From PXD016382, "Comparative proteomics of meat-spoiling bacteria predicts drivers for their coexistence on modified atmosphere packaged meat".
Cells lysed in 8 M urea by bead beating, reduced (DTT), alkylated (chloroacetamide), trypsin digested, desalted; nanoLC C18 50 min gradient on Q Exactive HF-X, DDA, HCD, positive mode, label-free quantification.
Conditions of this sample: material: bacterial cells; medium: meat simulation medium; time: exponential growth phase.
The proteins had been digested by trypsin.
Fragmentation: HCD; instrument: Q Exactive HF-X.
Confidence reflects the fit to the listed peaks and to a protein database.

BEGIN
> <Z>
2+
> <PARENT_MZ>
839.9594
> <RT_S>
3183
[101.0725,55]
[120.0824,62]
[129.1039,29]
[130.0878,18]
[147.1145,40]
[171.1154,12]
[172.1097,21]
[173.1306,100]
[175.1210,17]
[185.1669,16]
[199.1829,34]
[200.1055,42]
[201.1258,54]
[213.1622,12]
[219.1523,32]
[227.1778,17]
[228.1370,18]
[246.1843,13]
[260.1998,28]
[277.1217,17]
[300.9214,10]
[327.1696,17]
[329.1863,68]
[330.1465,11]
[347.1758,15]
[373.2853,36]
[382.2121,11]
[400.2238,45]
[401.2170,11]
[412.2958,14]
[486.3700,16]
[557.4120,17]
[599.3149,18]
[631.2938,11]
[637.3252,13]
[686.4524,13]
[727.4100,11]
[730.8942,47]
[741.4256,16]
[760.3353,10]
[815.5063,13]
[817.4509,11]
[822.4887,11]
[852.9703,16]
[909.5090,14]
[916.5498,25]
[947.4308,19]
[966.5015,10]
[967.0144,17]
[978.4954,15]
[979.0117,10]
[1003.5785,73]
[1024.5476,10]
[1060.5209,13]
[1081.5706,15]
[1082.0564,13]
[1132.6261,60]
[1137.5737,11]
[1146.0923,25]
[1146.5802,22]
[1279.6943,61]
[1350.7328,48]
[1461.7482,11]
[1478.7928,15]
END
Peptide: TVQAFESTEEAIIIK
Match confidence: almost certain
Other possibilities: none found
Mods: none
Formula: C75H123N17O26
Theoretical neutral mass: 1677.8825 Da
Mass error: +12.9 ppm
Matched intensity: 68%
Backbone bonds with an ion: 12 of 14
Taxon: Leuconostoc gelidum
Fragment assignments: 101.0725 (immonium Q) | 120.0824 (immonium F) | 129.1039 (y1-H2O) | 130.0878 (y1-NH3) | 147.1145 (y1) | 172.1097 (QA-CO internal) | 173.1306 (a2) | 199.1829 (II-CO internal) | 200.1055 (QA internal) | 201.1258 (b2) | 227.1778 (II internal) | 228.1370 (VQ internal) | 260.1998 (y2) | 277.1217 (FE internal) | 329.1863 (b3) | 347.1758 (QAF internal) | 373.2853 (y3) | 382.2121 (b4-H2O) | 400.2238 (b4) | 486.3700 (y4) | 557.4120 (y5) | 686.4524 (y6) | 730.8942 (y13-H2O^2) | 916.5498 (y8) | 1003.5785 (y9) | 1132.6261 (y10) | 1279.6943 (y11) | 1350.7328 (y12) | 1478.7928 (y13)